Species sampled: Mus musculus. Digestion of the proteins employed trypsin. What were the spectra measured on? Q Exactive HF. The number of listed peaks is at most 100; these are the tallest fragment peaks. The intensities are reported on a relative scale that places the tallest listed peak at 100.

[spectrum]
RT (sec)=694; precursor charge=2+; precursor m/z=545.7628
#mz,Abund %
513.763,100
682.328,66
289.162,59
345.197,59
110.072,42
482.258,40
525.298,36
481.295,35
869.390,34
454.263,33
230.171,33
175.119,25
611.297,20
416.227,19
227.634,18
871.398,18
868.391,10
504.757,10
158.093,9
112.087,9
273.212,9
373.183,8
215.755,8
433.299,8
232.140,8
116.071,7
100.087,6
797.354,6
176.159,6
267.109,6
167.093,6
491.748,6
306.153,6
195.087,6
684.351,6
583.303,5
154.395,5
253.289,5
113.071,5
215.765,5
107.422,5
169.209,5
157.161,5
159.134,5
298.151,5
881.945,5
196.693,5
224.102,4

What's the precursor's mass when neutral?
That works out to 1089.511 Da: (m/z − 1.00728) × 2.

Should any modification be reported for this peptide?
Yes; a TMT 6/10/11-plex tag on the N-terminus and oxidation on M5.

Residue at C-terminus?
Arginine, i.e. R.

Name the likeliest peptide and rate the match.
(+229.16)-DHETM(+15.99)GR (95%)

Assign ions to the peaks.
{"immonium H": 110.072, "immonium R-NH3": 112.087, "y1-NH3": 158.093, "y1": 175.119, "whole tag": 230.171, "y2": 232.140, "b1": 345.197, "y4-CH4SO": 416.227, "a2": 454.263, "b2": 482.258, "p-CH4SO^2": 513.763, "a3": 583.303, "b3": 611.297, "y6-CH4SO": 682.328}

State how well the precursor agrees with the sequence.
The computed m/z is 545.7611; the error is therefore +3.2 ppm.

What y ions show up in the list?
y1 and y2.

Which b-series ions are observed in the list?
b1, b2 and b3.

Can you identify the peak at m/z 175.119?
m/z 175.119 is y1: the last residue (R), charge 1+.